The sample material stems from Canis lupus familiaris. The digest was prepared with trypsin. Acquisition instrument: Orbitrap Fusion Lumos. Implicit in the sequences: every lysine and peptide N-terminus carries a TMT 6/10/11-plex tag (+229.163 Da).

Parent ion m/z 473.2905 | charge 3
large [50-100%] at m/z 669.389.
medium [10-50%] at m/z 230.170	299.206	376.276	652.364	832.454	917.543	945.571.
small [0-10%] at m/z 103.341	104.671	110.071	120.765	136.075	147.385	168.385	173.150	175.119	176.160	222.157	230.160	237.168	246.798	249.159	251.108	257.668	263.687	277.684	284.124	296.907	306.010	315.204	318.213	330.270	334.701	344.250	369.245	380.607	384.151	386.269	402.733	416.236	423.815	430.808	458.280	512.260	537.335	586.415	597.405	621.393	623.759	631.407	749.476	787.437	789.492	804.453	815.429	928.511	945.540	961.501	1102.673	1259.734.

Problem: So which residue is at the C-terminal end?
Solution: Lysine (K).

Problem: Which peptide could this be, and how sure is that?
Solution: RPADYIPK [very strong, 99%]

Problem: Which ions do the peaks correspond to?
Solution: 136.075 imm Y; 230.170 intact tag; 237.168 y2(2+); 277.684 b3(2+); 284.124 int PAD; 376.276 y1; 386.269 b1; 537.335 b3-NH3; 586.415 y3; 652.364 b4-NH3; 669.389 b4; 749.476 y4; 804.453 a5; 815.429 b5-NH3; 832.454 b5; 917.543 a6; 928.511 b6-NH3; 945.540 b6

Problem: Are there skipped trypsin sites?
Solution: None were missed.